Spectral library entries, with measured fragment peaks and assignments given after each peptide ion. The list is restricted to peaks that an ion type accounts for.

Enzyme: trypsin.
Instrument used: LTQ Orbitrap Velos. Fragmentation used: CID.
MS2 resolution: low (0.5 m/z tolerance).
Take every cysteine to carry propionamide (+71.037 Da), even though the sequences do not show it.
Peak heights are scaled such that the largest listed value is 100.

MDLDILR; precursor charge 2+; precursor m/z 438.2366
ion 629.43: 100 (y5)
ion 516.47: 65 (y4)
ion 744.45: 49 (y6)
ion 247.10: 39 (b2)
ion 429.08: 31 (parent-H2O^2)
ion 630.45: 25 (y5 isotope)
ion 745.45: 23 (y6 isotope)
ion 517.39: 21 (y4 isotope)
ion 401.27: 20 (y3)
ion 360.19: 15 (b3)
ion 475.11: 13 (b4)
ion 219.01: 12 (a2)
ion 288.22: 12 (y2)
ion 701.29: 7 (b6)
ion 175.10: 5 (y1)
ion 588.42: 5 (b5)
Conf.: 99%

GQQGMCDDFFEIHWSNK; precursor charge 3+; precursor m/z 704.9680
ion 900.63: 100 (y14^2)
ion 964.66: 70 (y15^2)
ion 806.59: 35 (y12^2)
ion 643.44: 35 (y15^3)
ion 872.16: 18 (y13^2)
ion 534.35: 3 (y4)
Conf.: 99%

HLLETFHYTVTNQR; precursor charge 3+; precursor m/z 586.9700
ion 755.08: 100 (y12^2)
ion 439.82: 48 (b7^2)
ion 718.38: 41 (y6)
ion 811.60: 40 (y13^2)
ion 881.46: 30 (y7)
ion 746.11: 25 (y12-H2O^2)
ion 521.42: 22 (b8^2)
ion 741.41: 21 (b6)
ion 571.96: 17 (b9^2)
ion 518.18: 17 (y4)
ion 617.32: 15 (y5)
ion 509.89: 14 (y8^2)
ion 698.54: 14 (y11^2)
ion 251.13: 13 (b2)
ion 562.95: 12 (b9-H2O^2)
ion 719.40: 12 (y6 isotope)
ion 882.43: 9 (y7 isotope)
ion 574.77: 9 (y9-NH3^2 or y9-H2O^2)
ion 878.35: 7 (b7)
ion 742.41: 7 (b6 isotope)
ion 723.45: 7 (b6-H2O)
ion 879.39: 5 (b7 isotope)
ion 223.08: 5 (a2)
ion 346.24: 4 (b3-H2O)
ion 618.31: 4 (y5 isotope)
ion 417.28: 4 (y3)
ion 863.44: 4 (y7-H2O)
ion 493.24: 4 (b4)
ion 1018.48: 3 (y8)
ion 724.47: 3 (b6-H2O isotope)
ion 519.24: 3 (y4 isotope)
Conf.: 99%